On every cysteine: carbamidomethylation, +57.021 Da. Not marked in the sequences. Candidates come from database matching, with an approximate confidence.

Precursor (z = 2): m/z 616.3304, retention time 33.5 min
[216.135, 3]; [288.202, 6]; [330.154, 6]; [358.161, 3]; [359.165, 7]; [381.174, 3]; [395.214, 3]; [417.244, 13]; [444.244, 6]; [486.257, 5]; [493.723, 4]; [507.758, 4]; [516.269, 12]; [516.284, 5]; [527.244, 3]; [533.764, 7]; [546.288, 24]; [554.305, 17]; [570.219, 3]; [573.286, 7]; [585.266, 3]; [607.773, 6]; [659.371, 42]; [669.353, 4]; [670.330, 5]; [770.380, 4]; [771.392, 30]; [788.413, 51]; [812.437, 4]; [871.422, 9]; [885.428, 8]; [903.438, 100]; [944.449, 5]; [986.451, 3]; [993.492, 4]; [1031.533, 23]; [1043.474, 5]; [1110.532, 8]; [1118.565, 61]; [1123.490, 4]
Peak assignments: 288.202 is y2 +LR, 417.244 is y3 +E, 546.288 is y4 +E, 659.371 is y5 +L, 788.413 is y6 +E, 903.438 is y7 +D, 1031.533 is y8 +K, 516.269 is y8++, 1118.565 is y9 +S, 444.244 is b4, 573.286 is b5 +E, 944.449 is b8 +LEE, 771.392 is y6-NH3, 885.428 is y7-H2O, 507.758 is y8-NH3++, 216.135 is internal SK, 358.161 is internal DEL, 486.257 is internal KDEL
Proposed sequence: ISKDELEELR
Confidence in the match: confident
Chemical formula: C52H90N14O20 | Theoretical neutral mass: 1230.6456 Da | Mass error: +0.5 ppm | Explained intensity: 77% | Bonds covered: 8 of 9 | Order not fixed by the main ion series: L9-R10

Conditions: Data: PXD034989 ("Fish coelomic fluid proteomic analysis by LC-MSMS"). enzyme=trypsin. Spectra from timsTOF Pro.